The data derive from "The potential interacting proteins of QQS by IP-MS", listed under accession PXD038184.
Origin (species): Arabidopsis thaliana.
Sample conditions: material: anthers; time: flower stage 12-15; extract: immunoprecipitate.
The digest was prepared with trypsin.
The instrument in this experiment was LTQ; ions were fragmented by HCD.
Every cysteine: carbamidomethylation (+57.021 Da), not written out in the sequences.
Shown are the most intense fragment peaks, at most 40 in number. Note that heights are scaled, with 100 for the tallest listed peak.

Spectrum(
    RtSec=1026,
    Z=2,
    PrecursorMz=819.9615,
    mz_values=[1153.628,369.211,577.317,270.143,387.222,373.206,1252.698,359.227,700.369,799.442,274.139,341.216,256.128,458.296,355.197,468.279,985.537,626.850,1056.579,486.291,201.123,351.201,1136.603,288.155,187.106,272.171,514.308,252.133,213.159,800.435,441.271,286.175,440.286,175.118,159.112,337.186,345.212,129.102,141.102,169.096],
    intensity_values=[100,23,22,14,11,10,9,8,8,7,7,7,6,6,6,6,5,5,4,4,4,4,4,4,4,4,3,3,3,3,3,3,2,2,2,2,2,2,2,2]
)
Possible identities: {"LSSVVPASVVGENKPR": "99%"}
Chemical formula: C71H123N21O23
Monoisotopic mass: 1637.9101 Da
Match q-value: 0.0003
Peaks accounted for: 141.102 -> int(PA-CO) | 159.112 -> int(SV-CO) | 169.096 -> int(PA) | 175.118 -> y1 | 187.106 -> int(SV) | 201.123 -> b2 | 256.128 -> int(PAS) | 270.143 -> b3-H2O | 272.171 -> y2 | 274.139 -> int(SSV) | 286.175 -> int(SVV) | 288.155 -> b3 | 355.197 -> int(VPAS) | 359.227 -> a4 | 369.211 -> b4-H2O | 373.206 -> int(SSVV) | 387.222 -> b4 | 458.296 -> a5 | 468.279 -> b5-H2O | 486.291 -> b5 | 514.308 -> y4 | 577.317 -> y11^2 | 626.850 -> y12^2 | 700.369 -> y6 | 799.442 -> y7 | 985.537 -> y9 | 1056.579 -> y10 | 1136.603 -> y11-NH3 | 1153.628 -> y11 | 1252.698 -> y12